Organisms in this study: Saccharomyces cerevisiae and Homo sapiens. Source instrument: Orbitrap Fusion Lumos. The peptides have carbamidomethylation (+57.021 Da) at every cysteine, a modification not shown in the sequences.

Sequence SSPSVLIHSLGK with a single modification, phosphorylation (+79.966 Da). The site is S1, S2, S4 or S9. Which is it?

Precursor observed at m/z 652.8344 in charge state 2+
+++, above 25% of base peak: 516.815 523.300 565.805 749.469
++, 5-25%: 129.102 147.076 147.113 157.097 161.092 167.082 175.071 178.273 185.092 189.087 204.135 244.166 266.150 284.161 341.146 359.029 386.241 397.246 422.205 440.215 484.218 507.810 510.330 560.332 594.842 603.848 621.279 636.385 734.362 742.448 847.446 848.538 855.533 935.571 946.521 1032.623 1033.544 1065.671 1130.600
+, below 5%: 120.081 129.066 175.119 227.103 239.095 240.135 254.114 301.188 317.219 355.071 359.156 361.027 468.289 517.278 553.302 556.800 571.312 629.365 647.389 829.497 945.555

The answer is S9, corresponding to SSPSVLIHS(+79.97)LGK. Placement on S9 fits y5 at 621.279, y6 at 734.362 and y7 at 847.446; placement on S4 does not. S9 fits y10++ at 565.805, y6 at 734.362 and y7 at 847.446; the alternative, S2, fails to. The observation of y10++ at 565.805, y6 at 734.362 and y7 at 847.446 is consistent with S9 and inconsistent with S1.

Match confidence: 99%
Peak assignments:
147.11	y1
204.14	y2
317.22	y3
484.22	y4
621.28	y5
734.36	y6
847.45	y7
946.52	y8
1033.54	y9
517.28	y9++
1130.60	y10
565.81	y10++
175.07	b2
359.16	b4
571.31	b6
129.10	y1-H2O
386.24	y4-H3PO4
523.30	y5-H3PO4
636.39	y6-H3PO4
749.47	y7-H3PO4
848.54	y8-H3PO4
935.57	y9-H3PO4
468.29	y9-H3PO4++
1032.62	y10-H3PO4
516.82	y10-H3PO4++
556.80	y10-H2O++
560.33	y11-H3PO4++
254.11	b3-H2O
341.15	b4-H2O
440.22	b5-H2O
553.30	b6-H2O
147.08	a2
603.85	prec-H3PO4++
157.10	internal SP-CO
167.08	internal SP-H2O
185.09	internal SP
266.15	internal PSV-H2O
284.16	internal PSV
397.25	internal PSVL
510.33	internal PSVLI
647.39	internal PSVLIH